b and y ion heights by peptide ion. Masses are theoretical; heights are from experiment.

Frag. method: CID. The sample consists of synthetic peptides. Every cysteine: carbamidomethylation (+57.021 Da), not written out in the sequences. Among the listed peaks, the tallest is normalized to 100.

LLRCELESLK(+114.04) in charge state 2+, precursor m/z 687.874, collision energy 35
(261.156 64) (y1)
(374.240 20) (y2)
(383.277 5) (b3)
(457.742 2) (b7++)
(461.272 38) (y3)
(496.740 1) (y7++)
(501.258 3) (b8++)
(543.307 3) (b4)
(557.800 4) (b9++)
(574.790 9) (y8++)
(590.314 13) (y4)
(631.332 96) (y9++)
(672.350 14) (b5)
(703.398 6) (y5)
(785.434 26) (b6)
(832.441 2) (y6)
(914.476 77) (b7)
(992.472 5) (y7)
(1001.508 26) (b8)
(1114.593 100) (b9)
(1148.573 3) (y8)

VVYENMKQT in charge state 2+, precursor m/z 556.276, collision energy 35
(199.144 34) (b2)
(248.124 11) (y2)
(362.207 9) (b3)
(376.219 16) (y3)
(457.208 45) (y7++)
(491.250 12) (b4)
(496.747 57) (b8++)
(507.260 12) (y4)
(605.293 5) (b5)
(621.302 21) (y5)
(736.333 20) (b6)
(750.345 14) (y6)
(864.428 36) (b7)
(913.408 100) (y7)
(992.487 30) (b8)
(1012.477 2) (y8)

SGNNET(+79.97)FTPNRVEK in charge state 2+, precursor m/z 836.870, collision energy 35
(276.155 2) (y2)
(373.147 2) (b4)
(375.224 9) (y3)
(422.238 3) (y7++)
(502.189 9) (b5)
(531.325 7) (y4)
(586.279 7) (y9++)
(645.368 4) (y5)
(649.762 9) (b11++)
(650.800 12) (y10++)
(683.203 1) (b6)
(699.296 5) (b12++)
(707.822 8) (y11++)
(742.421 100) (y6)
(763.817 5) (b13++)
(764.843 15) (y12++)
(793.354 6) (y13++)
(843.468 1) (y7)
(931.319 2) (b8)
(990.537 2) (y8)
(1142.415 2) (b10)
(1171.551 10) (y9)
(1298.516 11) (b11)
(1300.593 5) (y10)
(1397.585 5) (b12)
(1526.627 5) (b13)

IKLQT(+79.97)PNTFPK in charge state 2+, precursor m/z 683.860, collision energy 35
(242.186 13) (b2)
(244.166 25) (y2)
(303.666 2) (y5++)
(352.192 3) (y6++)
(355.270 8) (b3)
(381.202 3) (b6++)
(391.234 10) (y3)
(438.223 7) (b7++)
(442.699 9) (y7++)
(483.329 8) (b4)
(488.747 8) (b8++)
(492.282 9) (y4)
(562.281 5) (b9++)
(563.271 9) (y9++)
(606.325 7) (y5)
(610.807 2) (b10++)
(627.318 26) (y10++)
(664.343 11) (b5)
(703.377 100) (y6)
(761.396 3) (b6)
(875.439 4) (b7)
(884.391 8) (y7)
(976.486 6) (b8)
(1012.450 6) (y8)
(1123.555 19) (b9)
(1125.534 29) (y9)

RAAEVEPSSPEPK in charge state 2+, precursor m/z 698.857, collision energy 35
(244.166 33) (y2)
(428.225 9) (b4)
(470.261 16) (y4)
(527.294 6) (b5)
(557.293 4) (y5)
(656.336 51) (b6)
(741.378 34) (y7)
(753.389 2) (b7)
(840.421 7) (b8)
(870.420 4) (y8)
(927.453 30) (b9)
(969.489 7) (y9)
(1024.506 2) (b10)
(1153.548 100) (b11)
(1240.606 3) (y12)

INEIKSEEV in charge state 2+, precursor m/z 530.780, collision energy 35
(228.134 47) (b2)
(247.129 6) (y2)
(299.682 4) (b5++)
(343.198 2) (b6++)
(357.177 40) (b3)
(376.171 35) (y3)
(407.719 48) (b7++)
(417.216 2) (y7++)
(463.203 37) (y4)
(470.261 22) (b4)
(472.240 100) (b8++)
(474.238 20) (y8++)
(591.298 44) (y5)
(598.356 6) (b5)
(685.388 23) (b6)
(704.383 42) (y6)
(814.430 43) (b7)
(833.425 84) (y7)
(943.473 33) (b8)
(947.468 20) (y8)